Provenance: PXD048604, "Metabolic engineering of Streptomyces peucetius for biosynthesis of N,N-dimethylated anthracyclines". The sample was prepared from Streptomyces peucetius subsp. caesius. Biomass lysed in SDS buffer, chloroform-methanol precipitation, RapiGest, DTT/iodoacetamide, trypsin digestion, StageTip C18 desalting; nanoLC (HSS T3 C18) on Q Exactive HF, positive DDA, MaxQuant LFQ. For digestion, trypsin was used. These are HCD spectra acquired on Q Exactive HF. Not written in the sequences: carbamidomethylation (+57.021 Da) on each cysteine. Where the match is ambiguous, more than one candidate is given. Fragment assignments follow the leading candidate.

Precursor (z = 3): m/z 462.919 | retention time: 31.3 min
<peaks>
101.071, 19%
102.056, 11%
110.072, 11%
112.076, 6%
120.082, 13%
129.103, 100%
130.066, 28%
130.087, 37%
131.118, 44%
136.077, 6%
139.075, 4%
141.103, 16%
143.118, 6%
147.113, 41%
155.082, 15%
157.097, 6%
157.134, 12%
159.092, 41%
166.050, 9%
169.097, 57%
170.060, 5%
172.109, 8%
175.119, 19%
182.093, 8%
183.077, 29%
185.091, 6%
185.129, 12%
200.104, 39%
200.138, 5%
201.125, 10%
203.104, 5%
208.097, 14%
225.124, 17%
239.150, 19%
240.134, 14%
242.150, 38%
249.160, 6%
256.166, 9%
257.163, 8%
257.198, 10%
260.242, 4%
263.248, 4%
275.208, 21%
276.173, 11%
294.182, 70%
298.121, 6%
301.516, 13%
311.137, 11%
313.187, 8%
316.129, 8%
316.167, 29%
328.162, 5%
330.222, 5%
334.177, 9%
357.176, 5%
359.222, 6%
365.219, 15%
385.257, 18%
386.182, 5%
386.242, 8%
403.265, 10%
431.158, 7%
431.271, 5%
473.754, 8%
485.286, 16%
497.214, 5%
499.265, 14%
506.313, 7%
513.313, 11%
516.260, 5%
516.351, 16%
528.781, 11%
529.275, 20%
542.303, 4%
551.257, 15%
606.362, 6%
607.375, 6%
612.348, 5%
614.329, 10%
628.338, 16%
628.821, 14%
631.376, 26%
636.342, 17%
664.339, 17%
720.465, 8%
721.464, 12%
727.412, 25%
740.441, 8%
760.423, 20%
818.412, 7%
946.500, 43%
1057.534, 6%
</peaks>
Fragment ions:
mz,ion
147.113,y1
275.208,y2
403.265,y3
516.351,y4
631.376,y5
760.423,y6
946.500,y7
473.754,y7²⁺
242.150,b2
313.187,b3
129.103,y1-H2O
130.087,y1-NH3
257.198,y2-H2O
385.257,y3-H2O
386.242,y3-NH3
1057.534,y8-NH3
528.781,y8-H2O²⁺
529.275,y8-NH3²⁺
628.821,y10-NH3²⁺
225.124,b2-NH3
328.162,int QAQ
357.176,int DIQ
386.182,int AQW
431.158,int WED
101.071,imm. Q
102.056,imm. E
159.092,imm. W
Ranking:
  LQAQWEDIQKK: 99%
Mods: none | Backbone bonds with an ion: 9 of 10 | From protein: Rne/Rng family ribonuclease (OGH68_11815, A0ABY6I5J3) | Residues whose order the peaks leave open: L1-Q2